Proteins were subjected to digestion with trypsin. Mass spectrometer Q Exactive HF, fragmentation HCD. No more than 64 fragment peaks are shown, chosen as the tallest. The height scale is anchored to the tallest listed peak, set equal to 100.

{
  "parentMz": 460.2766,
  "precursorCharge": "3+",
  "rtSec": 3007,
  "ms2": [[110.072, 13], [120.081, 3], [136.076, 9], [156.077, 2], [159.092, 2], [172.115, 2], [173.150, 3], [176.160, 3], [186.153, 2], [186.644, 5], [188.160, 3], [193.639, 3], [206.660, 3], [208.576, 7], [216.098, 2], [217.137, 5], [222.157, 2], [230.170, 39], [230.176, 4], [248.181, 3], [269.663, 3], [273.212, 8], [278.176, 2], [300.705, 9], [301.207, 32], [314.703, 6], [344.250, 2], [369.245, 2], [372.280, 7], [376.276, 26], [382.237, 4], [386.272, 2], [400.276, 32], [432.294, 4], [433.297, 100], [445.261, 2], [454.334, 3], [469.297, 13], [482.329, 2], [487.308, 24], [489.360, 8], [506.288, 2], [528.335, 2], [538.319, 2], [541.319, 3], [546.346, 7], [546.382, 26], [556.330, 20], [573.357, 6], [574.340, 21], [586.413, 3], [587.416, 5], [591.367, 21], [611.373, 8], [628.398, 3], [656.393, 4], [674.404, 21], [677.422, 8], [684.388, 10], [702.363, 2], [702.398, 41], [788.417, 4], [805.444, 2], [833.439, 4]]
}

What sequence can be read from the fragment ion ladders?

In neutral form, the 3+ precursor at m/z 460.2766 has a mass of 1377.808 Da.

For the y series, read from the C-terminus and start from water plus a proton (19.018):
y1 376.276: +357.258 = K(+229.16)
y2 433.297: +57.021 = G
y3 546.382: +113.085 = L/I
y4 677.422: +131.040 = M
The gap from the last y ion to the whole peptide (MH+) is 701.39, which corresponds to a gap, left open

b ions: N-terminus first, starting mass one proton (1.007):
b1 301.207: +300.200 = A with the terminal +229.16
b2 400.276: +99.069 = V
b3 487.308: +87.032 = S
b4 574.340: +87.032 = S
b5 702.398: +128.058 = Q
b6 833.439: +131.041 = M
Beyond the last b ion, up to the whole peptide (MH+, less water): 527.37 = a gap, left open

So the match is [TMT6plex]-AVSSQMIGK[TMT6plex], and its mass works out to 1377.806 Da. These steps cannot tell L from I.

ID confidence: very high, 99%
Fragment assignments: 216.098 (int SQ); 230.170 (tag ion); 273.212 (a1); 301.207 (b1); 372.280 (a2); 376.276 (y1); 400.276 (b2); 433.297 (y2); 469.297 (b3-H2O); 487.308 (b3); 546.346 (a4); 546.382 (y3); 556.330 (b4-H2O); 574.340 (b4); 674.404 (a5); 677.422 (y4); 684.388 (b5-H2O); 702.398 (b5); 805.444 (a6); 833.439 (b6)